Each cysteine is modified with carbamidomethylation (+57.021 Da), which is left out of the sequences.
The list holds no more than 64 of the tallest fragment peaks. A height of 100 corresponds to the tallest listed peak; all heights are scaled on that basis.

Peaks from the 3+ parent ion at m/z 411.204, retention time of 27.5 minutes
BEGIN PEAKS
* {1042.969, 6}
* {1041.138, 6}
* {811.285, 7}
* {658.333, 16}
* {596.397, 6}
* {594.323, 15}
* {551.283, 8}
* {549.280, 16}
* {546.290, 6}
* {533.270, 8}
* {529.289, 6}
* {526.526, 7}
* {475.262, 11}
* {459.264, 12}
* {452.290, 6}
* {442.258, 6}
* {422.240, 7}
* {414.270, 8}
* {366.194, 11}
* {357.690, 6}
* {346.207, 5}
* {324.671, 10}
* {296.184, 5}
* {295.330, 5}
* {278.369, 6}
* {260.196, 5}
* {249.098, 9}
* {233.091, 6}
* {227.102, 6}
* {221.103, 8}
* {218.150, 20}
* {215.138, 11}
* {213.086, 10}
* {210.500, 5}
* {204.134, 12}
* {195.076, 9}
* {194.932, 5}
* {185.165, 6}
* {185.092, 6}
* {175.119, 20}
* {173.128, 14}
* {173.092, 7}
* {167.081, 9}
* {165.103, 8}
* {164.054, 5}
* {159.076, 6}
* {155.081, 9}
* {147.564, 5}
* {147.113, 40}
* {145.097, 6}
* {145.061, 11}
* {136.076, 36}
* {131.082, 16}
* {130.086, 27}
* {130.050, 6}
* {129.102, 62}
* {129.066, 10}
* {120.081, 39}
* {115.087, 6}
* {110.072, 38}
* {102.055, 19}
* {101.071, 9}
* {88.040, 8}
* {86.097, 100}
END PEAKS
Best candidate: EELEHTFQAK (very high)
Formula: C54H82N14O19; Backbone bonds with an ion: 5 of 9; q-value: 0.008; Protein match: Lamin B2 (LMNB2, A0A671Y1Y3); Residues: 287-296; Species: Sparus aurata; Measured neutral mass: 1230.590 Da; Order not shown by the fragments: E1-E4, T6-F7
Ion assignments:
86.097 immonium L/I
129.102 y1-H2O
147.113 y1
120.081 immonium F
110.072 immonium H
130.086 y1-NH3
218.150 y2
102.055 a1
594.323 y5
366.194 y6^2
475.262 y4-H2O
101.071 immonium Q
346.207 y3

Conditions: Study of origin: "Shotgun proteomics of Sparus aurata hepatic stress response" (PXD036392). The sample material stems from Sparus aurata. Liver proteins extracted in urea/thiourea/CHAPS, cleaned up, SP3 digestion with Trypsin/LysC; 500 ng peptides on nanoLC (50 cm C18 EASY-Spray) coupled to Q Exactive, positive-mode DDA top-10 HCD, label-free. Sample conditions: material: liver; trial: hypoxia; time: 48 h. The peptides result from digestion with trypsin. MS instrument: Q Exactive.